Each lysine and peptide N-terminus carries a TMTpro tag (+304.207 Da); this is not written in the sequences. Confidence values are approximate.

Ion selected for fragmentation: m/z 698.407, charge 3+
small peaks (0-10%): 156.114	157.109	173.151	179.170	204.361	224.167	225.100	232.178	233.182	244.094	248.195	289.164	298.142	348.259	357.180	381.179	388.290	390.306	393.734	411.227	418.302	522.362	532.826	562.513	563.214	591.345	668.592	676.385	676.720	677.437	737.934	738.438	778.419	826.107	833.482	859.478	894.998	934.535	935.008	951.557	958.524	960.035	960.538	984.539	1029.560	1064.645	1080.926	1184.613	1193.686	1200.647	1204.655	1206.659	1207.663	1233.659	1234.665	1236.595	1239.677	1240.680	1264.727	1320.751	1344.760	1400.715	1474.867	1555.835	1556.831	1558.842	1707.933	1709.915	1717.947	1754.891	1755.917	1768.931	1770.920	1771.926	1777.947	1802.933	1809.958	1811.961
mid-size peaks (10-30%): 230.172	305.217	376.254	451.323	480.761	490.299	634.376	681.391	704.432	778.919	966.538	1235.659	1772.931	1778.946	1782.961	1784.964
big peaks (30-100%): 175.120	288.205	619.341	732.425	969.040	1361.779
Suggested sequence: ANELPAELTKNER (prob. 0.99)
Chemical formula: C78[13C]14H155N21[15N]4O29; Calculated monoisotopic mass: 2092.1774 Da; Explained intensity: 44%; Cleavages seen: 9 of 12; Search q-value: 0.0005; Precursor neutral mass: 2092.199 Da; Order not shown by the fragments: T9-E12
Matched peaks: 157.109: y1-18, 175.120: y1, 298.142: int(PAE), 305.217: cleaved tag, 348.259: a1, 357.180: int(NEL), 376.254: b1, 411.227: int(ELPA), 490.299: b2, 532.826: y6^2, 591.345: a3, 619.341: b3, 681.391: y9^2, 704.432: a4, 732.425: b4, 737.934: y10^2, 738.438: y10^2+i, 833.482: y4-17, 859.478: y12^2, 934.535: y5-17, 951.557: y5, 1029.560: b7, 1064.645: y6, 1193.686: y7, 1264.727: y8, 1344.760: y9-17, 1361.779: y9, 1474.867: y10, 1717.947: y12

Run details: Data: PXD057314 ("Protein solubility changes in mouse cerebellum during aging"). Sample organism: Mus musculus. The study examines how protein solubility in mouse cerebellum changes with age, profiling soluble and insoluble (insolubilome) tissue fractions. Samples were pooled in one 18-plex TMT set, and each run is one basic pH reverse phase fraction of that pooled mix. Sample conditions: run type: fraction series; material: cerebellum; fraction: 64. Proteins were subjected to digestion with trypsin. Mass spectrometer: Orbitrap Exploris 480. Fragmentation method: HCD.